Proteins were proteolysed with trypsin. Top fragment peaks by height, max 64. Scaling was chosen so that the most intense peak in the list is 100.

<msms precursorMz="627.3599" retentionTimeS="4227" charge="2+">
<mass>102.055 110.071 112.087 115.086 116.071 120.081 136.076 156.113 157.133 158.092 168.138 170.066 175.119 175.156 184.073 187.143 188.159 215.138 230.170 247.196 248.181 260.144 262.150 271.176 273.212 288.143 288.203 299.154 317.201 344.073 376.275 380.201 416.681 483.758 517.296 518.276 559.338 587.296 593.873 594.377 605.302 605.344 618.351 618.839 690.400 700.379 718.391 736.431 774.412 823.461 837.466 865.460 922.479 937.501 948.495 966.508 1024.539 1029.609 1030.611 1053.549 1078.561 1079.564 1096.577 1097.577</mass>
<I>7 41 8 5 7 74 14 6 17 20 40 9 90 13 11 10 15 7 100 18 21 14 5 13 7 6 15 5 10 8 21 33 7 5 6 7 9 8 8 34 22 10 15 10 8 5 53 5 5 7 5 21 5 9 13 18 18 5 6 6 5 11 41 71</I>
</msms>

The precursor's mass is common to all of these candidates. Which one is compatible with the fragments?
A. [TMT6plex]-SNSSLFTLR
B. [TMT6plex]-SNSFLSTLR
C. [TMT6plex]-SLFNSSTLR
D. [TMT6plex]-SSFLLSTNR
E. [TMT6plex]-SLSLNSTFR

Candidate A. For the b and y ions, the match counts are 11 for A, 9 for B, 6 for C, 3 for D and 3 for E.

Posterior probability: 0.99
Fragment ions: 112.087 [imm(R-NH3)], 120.081 [imm(F)], 158.092 [y1-NH3], 175.119 [y1], 230.170 [cleaved tag], 271.176 [y2-NH3], 288.203 [y2], 317.201 [b1], 518.276 [b3], 587.296 [b4-H2O], 605.302 [b4], 618.351 [precursor-H2O²⁺], 618.839 [precursor-NH3²⁺], 690.400 [a5], 700.379 [b5-H2O], 718.391 [b5], 736.431 [y6], 823.461 [y7], 837.466 [a6], 865.460 [b6], 937.501 [y8], 948.495 [b7-H2O], 966.508 [b7]